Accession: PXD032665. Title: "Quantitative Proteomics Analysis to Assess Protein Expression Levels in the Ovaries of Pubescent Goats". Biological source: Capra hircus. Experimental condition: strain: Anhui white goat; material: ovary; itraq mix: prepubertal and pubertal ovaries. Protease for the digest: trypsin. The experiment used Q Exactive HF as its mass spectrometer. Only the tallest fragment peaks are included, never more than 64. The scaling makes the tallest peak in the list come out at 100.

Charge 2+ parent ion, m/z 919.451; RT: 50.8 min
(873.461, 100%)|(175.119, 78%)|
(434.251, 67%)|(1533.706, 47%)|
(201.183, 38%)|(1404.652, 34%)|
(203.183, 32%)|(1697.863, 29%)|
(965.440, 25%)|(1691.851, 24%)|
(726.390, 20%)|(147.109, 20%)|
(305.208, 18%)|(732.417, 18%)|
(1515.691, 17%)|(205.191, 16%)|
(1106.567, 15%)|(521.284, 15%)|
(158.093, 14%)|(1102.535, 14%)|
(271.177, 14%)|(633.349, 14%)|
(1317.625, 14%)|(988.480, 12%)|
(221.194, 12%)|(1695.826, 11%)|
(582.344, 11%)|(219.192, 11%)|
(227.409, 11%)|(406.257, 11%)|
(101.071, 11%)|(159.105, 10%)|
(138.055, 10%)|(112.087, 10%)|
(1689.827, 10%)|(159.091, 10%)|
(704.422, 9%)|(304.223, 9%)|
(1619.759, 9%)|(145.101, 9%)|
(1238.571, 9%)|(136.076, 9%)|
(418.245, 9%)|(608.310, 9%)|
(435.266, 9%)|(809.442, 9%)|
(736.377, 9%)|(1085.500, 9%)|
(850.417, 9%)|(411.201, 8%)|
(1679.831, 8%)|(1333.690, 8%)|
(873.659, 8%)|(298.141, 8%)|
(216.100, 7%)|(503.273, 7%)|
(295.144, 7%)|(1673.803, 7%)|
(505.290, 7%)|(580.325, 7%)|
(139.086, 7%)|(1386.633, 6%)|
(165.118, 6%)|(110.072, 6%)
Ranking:
1. [+304.2054]-ESSQNDFGSFFLR (99%)
PTMs: an iTRAQ 8-plex tag on the N-terminus | Intensity explained: 56%
Interpreted peaks:
mz,ion
873.461,y7+
175.119,y1+
434.251,b1+
1533.706,b11-NH3+
1404.652,y12+
965.440,b6+
726.390,y6+
521.284,b2+
158.093,y1-NH3+
1102.535,y9+
271.177,y2-NH3+
1317.625,y11+
988.480,y8+
582.344,y4+
406.257,a1+
101.071,Q immonium
112.087,R-NH3 immonium
1238.571,b9-H2O+
418.245,y3-NH3+
608.310,b3+
435.266,y3+
736.377,b4+
1085.500,y9-NH3+
850.417,b5+
503.273,b2-H2O+
295.144,internal FF
580.325,a3+
1386.633,b10-NH3+